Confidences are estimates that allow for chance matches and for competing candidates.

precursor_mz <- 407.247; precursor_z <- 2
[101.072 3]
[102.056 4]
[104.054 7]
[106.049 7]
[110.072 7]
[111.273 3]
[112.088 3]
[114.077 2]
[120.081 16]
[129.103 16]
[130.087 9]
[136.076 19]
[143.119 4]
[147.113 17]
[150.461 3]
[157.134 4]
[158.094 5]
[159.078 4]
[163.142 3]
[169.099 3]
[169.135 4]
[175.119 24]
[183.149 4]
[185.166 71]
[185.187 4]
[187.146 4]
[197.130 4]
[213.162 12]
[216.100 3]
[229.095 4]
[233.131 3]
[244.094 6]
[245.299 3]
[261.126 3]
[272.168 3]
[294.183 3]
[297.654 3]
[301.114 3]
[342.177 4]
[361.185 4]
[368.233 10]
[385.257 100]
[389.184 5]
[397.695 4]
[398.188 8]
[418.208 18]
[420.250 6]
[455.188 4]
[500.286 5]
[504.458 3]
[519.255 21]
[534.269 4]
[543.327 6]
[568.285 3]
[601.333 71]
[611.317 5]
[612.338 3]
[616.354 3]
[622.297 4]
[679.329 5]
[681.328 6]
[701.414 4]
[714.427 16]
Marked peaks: immonium R-17 at 112.088 | y(1)-17 at 158.094 | y(1) at 175.119 | a(2) at 185.166 | b(2) at 213.162 | y(3)-17 at 368.233 | y(3) at 385.257 | y(4) at 500.286 | y(5) at 601.333
Candidates:
1. VITDPIR, probability 99%
PTMs: none; Calculated monoisotopic mass: 812.4756 Da; Cleavages seen: 4 of 6; Protein: Ribosome-releasing factor 2, mitochondrial (MEF2, P39677); Position in protein: 365-371; Taxon: Saccharomyces cerevisiae; Neutral mass: 812.479 Da; Order not shown by the fragments: V1-I2, P5-I6

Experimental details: Species of origin: Saccharomyces cerevisiae. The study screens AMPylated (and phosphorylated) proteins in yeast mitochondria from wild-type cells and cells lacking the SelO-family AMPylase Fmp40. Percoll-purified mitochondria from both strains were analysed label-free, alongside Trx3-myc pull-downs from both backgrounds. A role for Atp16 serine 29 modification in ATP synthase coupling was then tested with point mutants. Recorded for this sample: material: mitochondria; genotype: fmp40 deletion; method: Orbitrap Exploris 480, DDA positive mode. Digestion enzyme: trypsin. Ions fragmented via HCD.